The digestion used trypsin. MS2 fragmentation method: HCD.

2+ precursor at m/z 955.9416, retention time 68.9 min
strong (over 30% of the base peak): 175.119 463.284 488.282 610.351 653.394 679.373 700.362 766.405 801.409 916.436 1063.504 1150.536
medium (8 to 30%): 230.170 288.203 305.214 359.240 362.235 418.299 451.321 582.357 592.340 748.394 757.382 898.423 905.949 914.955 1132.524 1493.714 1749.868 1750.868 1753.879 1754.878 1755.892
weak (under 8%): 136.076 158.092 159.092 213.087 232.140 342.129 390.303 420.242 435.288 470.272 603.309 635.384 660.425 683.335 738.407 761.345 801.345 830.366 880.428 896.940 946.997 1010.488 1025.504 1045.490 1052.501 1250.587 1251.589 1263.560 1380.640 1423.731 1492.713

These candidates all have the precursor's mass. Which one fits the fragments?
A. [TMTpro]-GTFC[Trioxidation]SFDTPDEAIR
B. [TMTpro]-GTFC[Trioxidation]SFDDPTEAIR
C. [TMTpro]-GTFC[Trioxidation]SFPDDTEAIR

The answer is A. Matched b and y ion counts: 14 for A, 12 for B and 11 for C.

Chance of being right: 0.90
Explained peaks: 175.119 = y1, 288.203 = y2, 359.240 = y3, 488.282 = y4, 603.309 = y5, 700.362 = y6, 801.409 = y7, 916.436 = y8, 1063.504 = y9, 1150.536 = y10, 362.235 = b1, 463.284 = b2, 610.351 = b3, 761.345 = b4, 158.092 = y1-NH3, 470.272 = y4-H2O, 683.335 = y6-NH3, 898.423 = y8-H2O, 1045.490 = y9-H2O, 1132.524 = y10-H2O, 592.340 = b3-H2O, 830.366 = b5-H2O, 435.288 = a2, 582.357 = a3, 213.087 = int PD, 342.129 = int PDE, 305.214 = whole tag